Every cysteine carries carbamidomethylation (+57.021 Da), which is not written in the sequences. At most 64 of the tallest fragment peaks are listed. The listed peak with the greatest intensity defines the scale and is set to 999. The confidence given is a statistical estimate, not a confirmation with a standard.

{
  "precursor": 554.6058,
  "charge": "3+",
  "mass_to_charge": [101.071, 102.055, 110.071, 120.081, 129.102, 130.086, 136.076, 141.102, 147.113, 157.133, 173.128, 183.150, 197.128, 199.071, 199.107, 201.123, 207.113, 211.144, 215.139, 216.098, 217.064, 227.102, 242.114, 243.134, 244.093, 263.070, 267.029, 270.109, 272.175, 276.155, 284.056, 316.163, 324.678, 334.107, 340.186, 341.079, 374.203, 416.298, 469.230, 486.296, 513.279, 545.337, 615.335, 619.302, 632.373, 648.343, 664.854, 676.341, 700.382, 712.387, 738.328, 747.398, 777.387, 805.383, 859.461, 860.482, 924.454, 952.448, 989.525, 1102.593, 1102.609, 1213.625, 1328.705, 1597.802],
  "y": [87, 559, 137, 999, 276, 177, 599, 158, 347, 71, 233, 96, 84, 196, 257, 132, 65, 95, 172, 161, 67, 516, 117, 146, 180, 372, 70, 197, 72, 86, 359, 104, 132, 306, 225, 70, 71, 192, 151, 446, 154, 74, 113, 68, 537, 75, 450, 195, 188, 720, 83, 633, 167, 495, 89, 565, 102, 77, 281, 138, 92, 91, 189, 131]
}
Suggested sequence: M[Oxidation]DAPEIELDSELRK - 0.99
Chemical formula: C69H116N18O27S
Mass error: -1.3 ppm
Cleavages seen: 10 of 13
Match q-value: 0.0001
Stretches of unproven order: M1-D2, P4-E5, L12-R13
Marked peaks: y1 at 147.113; y3 at 416.298; y4 at 545.337; y5 at 632.373; y6 at 747.398; y6 2+ at 374.203; y7 at 860.482; y8 at 989.525; y9 at 1102.609; y11 at 1328.705; y11 2+ at 664.854; b2 at 263.070; b3 at 334.107; y1-H2O at 129.102; y1-NH3 at 130.086; b2-CH4SO at 199.071; b3-CH4SO at 270.109; b7-CH4SO at 738.328; int(PEI) at 340.186; int(PEIE) at 469.230; immonium E at 102.055

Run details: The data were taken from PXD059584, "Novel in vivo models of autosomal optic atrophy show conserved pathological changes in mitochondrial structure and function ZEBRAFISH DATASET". Material from Danio rerio was analysed. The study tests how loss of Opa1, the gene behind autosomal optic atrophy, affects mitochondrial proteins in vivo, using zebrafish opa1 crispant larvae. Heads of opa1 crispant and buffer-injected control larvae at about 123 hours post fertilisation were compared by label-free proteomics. Recorded for this sample: material: larval heads. Digested with trypsin. For these measurements the instrument was Q Exactive. The peak lists were processed by MaxQuant, which moves fragments of known charge to their 1+ m/z.